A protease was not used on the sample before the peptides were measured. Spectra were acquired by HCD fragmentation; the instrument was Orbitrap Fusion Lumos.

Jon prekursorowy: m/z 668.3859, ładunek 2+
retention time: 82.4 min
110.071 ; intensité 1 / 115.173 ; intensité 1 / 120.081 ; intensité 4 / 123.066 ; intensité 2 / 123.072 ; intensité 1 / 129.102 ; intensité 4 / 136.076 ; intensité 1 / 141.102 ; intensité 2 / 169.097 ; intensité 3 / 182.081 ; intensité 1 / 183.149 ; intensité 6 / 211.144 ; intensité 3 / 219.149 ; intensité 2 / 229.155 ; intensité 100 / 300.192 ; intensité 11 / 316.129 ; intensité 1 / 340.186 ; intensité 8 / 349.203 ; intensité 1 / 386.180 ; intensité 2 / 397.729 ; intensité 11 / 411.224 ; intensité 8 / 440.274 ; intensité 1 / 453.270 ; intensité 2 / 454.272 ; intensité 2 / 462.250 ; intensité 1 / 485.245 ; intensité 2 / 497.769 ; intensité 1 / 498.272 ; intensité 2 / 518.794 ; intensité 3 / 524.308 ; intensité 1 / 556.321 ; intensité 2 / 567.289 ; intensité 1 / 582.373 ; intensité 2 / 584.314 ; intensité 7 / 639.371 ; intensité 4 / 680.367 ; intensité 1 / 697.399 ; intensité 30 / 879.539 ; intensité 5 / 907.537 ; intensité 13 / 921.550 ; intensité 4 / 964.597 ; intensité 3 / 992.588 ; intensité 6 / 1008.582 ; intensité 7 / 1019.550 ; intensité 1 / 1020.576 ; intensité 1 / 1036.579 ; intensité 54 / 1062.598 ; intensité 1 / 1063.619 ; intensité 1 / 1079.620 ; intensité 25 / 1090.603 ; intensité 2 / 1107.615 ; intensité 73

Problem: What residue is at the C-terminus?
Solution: L/I = leucine or isoleucine.

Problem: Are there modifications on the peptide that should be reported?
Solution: No, nothing to report.

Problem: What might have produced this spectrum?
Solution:
#1 DNRVVLPIEAPI (99%)

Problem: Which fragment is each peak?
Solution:
229.155	y(2)
1107.615	b(10)
1036.579	b(9)
697.399	b(6)
1079.620	a(10)
907.537	b(8)
397.729	b(7)^2+
300.192	y(3)
340.186	int(PIE)
411.224	y(4)-H2O
584.314	b(5)
1008.582	a(9)
879.539	a(8)
639.371	y(6)
211.144	y(2)-H2O
169.097	int(AP)
518.794	b(9)^2+
141.102	int(AP-CO)
454.272	b(8)^2+
556.321	a(5)
386.180	b(3)
485.245	b(4)
453.270	int(LPIE)
680.367	b(6)-NH3
524.308	y(5)-H2O
567.289	b(5)-NH3
1019.550	b(9)-NH3
349.203	b(6)^2+

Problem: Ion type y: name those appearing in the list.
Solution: y2, y3 and y6.

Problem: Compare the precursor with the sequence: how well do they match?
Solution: Theory gives m/z 668.3852; the error is then +1.1 ppm.

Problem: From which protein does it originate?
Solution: Cytochrome c oxidase subunit 2 (MT-CO2, P00403), residues 139 to 150.